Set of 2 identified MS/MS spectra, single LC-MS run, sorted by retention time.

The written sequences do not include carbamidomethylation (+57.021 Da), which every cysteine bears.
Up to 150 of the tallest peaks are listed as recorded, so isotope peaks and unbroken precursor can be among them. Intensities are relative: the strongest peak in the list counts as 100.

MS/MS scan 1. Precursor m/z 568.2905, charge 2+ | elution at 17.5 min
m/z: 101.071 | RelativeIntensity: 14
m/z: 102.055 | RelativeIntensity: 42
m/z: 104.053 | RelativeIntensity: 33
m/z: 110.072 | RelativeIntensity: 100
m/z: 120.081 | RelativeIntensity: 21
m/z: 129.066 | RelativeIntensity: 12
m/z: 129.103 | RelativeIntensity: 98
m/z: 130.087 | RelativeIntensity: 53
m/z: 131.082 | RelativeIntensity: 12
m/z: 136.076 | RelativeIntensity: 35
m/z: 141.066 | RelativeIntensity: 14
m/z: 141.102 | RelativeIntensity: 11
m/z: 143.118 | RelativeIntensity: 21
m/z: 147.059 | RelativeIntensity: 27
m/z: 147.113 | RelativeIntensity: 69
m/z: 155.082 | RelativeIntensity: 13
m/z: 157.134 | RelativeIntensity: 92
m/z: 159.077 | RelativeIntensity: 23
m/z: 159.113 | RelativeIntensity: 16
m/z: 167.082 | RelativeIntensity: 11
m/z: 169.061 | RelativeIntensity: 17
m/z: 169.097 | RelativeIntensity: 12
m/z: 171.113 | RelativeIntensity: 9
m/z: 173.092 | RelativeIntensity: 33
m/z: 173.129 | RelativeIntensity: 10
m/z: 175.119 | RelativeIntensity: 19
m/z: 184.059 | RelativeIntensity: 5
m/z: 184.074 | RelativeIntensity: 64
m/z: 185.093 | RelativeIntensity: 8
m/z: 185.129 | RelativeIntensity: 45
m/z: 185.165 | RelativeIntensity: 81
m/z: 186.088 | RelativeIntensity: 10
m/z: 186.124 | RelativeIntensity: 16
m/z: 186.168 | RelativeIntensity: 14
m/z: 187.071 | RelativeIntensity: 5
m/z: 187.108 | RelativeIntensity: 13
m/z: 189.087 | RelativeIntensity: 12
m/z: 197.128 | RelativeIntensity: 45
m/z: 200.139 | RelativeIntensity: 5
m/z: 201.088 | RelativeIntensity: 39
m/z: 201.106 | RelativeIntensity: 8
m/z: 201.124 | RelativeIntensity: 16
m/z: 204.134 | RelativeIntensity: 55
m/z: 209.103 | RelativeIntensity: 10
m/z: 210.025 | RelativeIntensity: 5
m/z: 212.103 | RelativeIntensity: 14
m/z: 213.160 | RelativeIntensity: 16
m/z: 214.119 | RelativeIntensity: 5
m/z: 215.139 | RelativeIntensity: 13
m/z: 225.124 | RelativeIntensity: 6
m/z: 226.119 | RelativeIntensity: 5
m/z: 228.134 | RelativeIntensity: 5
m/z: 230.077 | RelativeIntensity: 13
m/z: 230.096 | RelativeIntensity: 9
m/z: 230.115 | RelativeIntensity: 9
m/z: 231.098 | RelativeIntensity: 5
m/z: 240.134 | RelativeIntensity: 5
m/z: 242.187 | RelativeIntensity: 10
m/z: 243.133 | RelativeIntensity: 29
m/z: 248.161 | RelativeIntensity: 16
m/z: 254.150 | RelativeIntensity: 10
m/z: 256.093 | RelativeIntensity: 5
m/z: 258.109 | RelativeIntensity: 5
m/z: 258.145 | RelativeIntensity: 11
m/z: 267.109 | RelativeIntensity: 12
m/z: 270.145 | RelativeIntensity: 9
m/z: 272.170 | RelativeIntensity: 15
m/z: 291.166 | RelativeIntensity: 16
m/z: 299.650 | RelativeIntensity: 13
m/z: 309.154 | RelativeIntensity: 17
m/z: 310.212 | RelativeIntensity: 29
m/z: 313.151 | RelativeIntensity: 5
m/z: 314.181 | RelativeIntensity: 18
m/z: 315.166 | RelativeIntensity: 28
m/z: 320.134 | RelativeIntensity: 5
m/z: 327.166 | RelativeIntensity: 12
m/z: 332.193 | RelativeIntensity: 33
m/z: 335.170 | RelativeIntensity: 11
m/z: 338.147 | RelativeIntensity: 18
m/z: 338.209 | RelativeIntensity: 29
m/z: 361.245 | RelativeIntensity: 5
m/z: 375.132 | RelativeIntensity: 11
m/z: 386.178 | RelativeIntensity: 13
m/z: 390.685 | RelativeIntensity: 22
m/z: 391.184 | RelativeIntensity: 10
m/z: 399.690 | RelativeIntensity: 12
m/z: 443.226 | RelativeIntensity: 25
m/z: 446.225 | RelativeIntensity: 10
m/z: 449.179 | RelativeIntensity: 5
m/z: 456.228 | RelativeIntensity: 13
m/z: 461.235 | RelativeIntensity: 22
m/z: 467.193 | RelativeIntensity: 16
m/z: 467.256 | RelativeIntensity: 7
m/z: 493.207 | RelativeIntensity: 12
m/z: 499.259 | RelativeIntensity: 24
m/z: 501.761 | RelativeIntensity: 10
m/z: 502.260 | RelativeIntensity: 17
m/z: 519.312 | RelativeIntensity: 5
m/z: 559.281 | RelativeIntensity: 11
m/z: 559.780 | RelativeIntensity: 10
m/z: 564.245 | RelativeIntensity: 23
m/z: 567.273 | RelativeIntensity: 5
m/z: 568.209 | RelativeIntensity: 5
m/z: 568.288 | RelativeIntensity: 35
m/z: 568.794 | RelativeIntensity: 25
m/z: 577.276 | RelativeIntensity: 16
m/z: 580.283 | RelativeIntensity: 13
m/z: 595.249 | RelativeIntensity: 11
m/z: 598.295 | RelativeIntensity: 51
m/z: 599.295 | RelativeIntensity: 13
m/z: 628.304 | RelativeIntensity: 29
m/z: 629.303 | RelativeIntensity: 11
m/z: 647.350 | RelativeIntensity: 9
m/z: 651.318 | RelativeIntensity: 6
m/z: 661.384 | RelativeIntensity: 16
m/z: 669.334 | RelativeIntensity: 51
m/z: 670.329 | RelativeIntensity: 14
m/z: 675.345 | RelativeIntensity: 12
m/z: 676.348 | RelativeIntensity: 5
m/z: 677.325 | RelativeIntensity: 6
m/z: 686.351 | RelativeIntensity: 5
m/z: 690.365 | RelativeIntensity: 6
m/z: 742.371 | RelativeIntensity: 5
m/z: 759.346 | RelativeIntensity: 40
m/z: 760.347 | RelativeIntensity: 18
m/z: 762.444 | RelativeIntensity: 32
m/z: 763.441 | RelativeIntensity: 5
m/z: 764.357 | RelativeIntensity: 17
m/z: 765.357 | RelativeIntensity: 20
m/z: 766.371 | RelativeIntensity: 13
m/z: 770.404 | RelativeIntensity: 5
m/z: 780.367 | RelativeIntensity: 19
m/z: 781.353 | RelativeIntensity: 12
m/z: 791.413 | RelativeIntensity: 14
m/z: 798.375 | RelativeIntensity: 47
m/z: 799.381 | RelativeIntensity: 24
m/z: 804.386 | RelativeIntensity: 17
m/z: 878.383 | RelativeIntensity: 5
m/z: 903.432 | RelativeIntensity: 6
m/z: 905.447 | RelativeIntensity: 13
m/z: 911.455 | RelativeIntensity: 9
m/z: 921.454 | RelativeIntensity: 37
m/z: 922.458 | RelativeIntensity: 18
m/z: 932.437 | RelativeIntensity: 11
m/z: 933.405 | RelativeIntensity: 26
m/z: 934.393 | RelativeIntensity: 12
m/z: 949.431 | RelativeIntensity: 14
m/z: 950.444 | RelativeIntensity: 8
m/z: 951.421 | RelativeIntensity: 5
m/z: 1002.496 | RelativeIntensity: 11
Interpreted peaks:
- y1, 147.113
- y2, 204.134
- y3, 332.193
- y4, 461.235
- y5, 598.295
- y5²⁺, 299.650
- y6, 669.334
- y6²⁺, 335.170
- y7, 798.375
- y7²⁺, 399.690
- y8, 911.455
- y8²⁺, 456.228
- b2, 225.124
- b3, 338.209
- b4, 467.256
- b6, 675.345
- b7, 804.386
- b8, 932.437
- y1-H2O, 129.103
- y1-NH3, 130.087
- y2-H2O, 186.124
- y2-NH3, 187.108
- y3-H2O, 314.181
- y3-NH3, 315.166
- y4-H2O, 443.226
- y5-H2O, 580.283
- y6-H2O, 651.318
- y7-H2O, 780.367
- y7-NH3, 781.353
- y7-H2O²⁺, 390.685
- a2, 197.128
- a3, 310.212
- a6, 647.350
- prec-H2O²⁺, 559.281
- prec²⁺, 568.288
- int. EAH-H2O, 320.134
- int. EAH, 338.147
- Imm-Q, 101.071
- Imm-E, 102.055
- Imm-H, 110.072
- y7-H2O²⁺ isotope, 391.184
- prec-H2O²⁺ isotope, 559.780
- prec²⁺ isotope, 568.794
- y5 isotope, 599.295
- b6 isotope, 676.348
- y7 isotope, 799.381
Call: (-17.03)-QLIEAHEQGK
Confidence: confident, 99%
Other contenders: none
Precursor mass error: -0.4 ppm; Share of listed intensity explained: 42%; Protein's organism: Homo sapiens; Order not shown by the fragments: Q1-L2

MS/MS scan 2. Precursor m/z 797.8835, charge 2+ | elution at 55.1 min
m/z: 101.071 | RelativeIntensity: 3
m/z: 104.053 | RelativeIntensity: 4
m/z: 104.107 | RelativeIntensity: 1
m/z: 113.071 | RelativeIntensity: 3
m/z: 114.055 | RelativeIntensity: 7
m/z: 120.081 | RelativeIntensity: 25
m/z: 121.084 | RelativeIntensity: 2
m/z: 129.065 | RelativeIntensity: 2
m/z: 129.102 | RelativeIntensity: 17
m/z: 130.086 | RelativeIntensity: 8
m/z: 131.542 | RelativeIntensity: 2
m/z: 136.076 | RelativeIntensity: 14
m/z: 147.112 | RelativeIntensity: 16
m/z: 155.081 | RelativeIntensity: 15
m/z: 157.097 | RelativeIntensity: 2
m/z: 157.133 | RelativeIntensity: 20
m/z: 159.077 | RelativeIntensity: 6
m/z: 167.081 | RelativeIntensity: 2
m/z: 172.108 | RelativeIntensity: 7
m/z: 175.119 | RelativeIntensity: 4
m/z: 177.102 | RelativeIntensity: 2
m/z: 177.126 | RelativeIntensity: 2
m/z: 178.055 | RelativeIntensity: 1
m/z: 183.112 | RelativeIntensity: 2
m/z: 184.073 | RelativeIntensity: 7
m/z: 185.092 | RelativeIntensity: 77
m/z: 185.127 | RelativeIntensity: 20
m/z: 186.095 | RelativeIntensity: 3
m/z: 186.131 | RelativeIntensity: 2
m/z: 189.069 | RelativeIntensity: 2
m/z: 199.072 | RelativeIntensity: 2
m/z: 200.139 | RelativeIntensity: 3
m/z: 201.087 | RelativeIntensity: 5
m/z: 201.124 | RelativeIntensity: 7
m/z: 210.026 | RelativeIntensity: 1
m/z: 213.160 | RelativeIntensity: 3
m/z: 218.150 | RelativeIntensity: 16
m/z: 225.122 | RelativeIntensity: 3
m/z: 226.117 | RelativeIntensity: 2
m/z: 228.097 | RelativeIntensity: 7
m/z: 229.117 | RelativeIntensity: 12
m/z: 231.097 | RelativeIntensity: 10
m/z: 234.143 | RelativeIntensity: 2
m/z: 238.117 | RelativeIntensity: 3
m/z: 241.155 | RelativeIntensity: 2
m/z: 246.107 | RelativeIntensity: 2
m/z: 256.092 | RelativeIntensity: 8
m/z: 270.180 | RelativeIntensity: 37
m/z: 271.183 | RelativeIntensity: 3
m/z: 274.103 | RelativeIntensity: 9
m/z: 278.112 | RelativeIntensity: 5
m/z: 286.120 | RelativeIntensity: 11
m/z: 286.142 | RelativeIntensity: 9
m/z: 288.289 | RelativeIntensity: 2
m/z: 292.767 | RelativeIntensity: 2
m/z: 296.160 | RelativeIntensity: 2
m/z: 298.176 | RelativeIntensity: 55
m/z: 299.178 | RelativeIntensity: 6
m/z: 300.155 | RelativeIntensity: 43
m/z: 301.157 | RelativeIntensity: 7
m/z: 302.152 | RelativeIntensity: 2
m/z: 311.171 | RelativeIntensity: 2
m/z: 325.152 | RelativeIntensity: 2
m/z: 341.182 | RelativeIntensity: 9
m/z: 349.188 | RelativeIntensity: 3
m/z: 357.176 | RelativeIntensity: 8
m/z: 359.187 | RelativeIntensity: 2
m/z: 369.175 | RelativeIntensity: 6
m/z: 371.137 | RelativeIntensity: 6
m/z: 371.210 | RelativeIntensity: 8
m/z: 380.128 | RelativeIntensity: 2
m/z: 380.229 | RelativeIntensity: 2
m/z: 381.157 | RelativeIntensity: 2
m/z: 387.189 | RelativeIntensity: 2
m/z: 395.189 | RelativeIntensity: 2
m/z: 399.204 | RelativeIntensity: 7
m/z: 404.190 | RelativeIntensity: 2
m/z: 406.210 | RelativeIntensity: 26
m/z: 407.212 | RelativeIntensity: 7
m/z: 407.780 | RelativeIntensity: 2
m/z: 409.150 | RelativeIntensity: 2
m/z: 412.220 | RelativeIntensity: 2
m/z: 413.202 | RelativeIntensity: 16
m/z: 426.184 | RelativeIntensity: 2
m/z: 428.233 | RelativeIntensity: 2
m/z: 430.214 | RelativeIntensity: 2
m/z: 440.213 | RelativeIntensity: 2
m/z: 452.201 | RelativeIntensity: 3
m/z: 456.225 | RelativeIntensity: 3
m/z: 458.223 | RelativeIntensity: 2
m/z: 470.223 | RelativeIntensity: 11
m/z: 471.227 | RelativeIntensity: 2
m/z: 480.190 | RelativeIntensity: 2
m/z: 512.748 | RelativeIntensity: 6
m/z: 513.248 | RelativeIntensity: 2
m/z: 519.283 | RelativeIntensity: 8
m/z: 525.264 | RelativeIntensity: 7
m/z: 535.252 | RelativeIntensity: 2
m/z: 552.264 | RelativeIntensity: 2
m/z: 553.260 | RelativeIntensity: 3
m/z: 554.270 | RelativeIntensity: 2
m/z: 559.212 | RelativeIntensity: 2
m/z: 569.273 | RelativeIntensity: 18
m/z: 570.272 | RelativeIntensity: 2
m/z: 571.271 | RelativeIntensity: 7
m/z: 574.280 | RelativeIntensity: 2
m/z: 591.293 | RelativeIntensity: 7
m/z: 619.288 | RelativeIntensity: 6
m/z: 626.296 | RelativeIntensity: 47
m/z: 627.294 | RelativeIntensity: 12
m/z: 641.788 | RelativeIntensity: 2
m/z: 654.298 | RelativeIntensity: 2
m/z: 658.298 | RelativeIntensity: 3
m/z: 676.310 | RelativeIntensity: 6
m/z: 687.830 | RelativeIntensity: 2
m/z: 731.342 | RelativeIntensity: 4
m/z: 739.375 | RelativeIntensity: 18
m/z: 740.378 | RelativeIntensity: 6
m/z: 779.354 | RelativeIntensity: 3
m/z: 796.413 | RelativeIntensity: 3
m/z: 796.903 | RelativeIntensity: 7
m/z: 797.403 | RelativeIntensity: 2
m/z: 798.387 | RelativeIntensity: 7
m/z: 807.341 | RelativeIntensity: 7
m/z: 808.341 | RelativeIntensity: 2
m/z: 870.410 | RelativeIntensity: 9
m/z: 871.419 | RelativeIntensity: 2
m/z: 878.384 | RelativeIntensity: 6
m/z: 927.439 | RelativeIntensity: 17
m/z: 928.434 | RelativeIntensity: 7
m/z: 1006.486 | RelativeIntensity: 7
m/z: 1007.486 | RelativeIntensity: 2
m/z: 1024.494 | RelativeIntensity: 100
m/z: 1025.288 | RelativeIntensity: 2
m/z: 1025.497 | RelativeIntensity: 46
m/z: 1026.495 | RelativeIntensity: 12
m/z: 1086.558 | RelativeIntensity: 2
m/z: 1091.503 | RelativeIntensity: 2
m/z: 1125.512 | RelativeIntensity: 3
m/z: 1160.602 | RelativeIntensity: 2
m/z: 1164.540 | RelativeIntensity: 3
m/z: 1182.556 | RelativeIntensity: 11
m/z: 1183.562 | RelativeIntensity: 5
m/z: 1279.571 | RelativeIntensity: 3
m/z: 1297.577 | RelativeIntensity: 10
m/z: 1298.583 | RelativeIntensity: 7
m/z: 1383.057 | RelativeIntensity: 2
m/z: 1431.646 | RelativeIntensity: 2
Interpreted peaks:
- y1, 147.112
- y2, 218.150
- y3, 349.188
- y4, 406.210
- y5, 569.273
- y6, 626.296
- y7, 739.375
- y8, 870.410
- y9, 927.439
- y10, 1024.494
- y10²⁺, 512.748
- y12, 1182.556
- y13, 1297.577
- b1, 114.055
- b2, 185.092
- b3, 298.176
- b4, 413.202
- b5, 470.223
- b6, 571.271
- y1-H2O, 129.102
- y1-NH3, 130.086
- y2-H2O, 200.139
- y2-NH3, 201.124
- y12-H2O, 1164.540
- y13-H2O, 1279.571
- b2-H2O, 167.081
- b4-H2O, 395.189
- b6-H2O, 553.260
- a2, 157.097
- a3, 270.180
- int. PG, 155.081
- int. AL-CO, 157.133
- int. GT, 159.077
- int. AL, 185.127
- int. GM, 189.069
- int. LD, 229.117
- int. DGT-H2O, 256.092
- int. DGT, 274.103
- int. GYG, 278.112
- int. PGM, 286.120
- int. ALD, 300.155
- int. GMI, 302.152
- int. ALDG, 357.176
- int. LDGT, 387.189
- int. PGMI, 399.204
- int. GYGM, 409.150
- int. PGMIG, 456.225
- int. PGMIGY, 619.288
- Imm-M, 104.053
- Imm-Y, 136.076
- b2 isotope, 186.095
- int. AL isotope, 186.131
- a3 isotope, 271.183
- b3 isotope, 299.178
- int. ALD isotope, 301.157
- y4 isotope, 407.212
- b5 isotope, 471.227
- y10²⁺ isotope, 513.248
- y5 isotope, 570.272
- y6 isotope, 627.294
- y7 isotope, 740.378
- y8 isotope, 871.419
- y9 isotope, 928.434
- y10 isotope, 1025.497
- y10 2nd isotope, 1026.495
- y12 isotope, 1183.562
- y13 isotope, 1298.583
Call: (+42.01)-AALDGTPGMIGYGMAK
Confidence: confident, 99%
Other contenders: none
Precursor mass error: -0.4 ppm; Share of listed intensity explained: 75%; Protein's organism: Homo sapiens; Order not shown by the fragments: none

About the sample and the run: Species sampled: Homo sapiens. Brain homogenized in SDS buffer, ultracentrifuged; pellet solubilized in formic acid; reduced, alkylated, trypsin digested; ERLIC (amine column) fractionation into ~26 fractions; nano C18 LC on Q Exactive, data-dependent HCD top10. Experimental condition: run type: fraction series; material: post-mortem brain tissue; clinical group: dementia; fraction: ERLIC fraction 07. Enzymatic digestion was performed using trypsin. Fragmentation was carried out by HCD.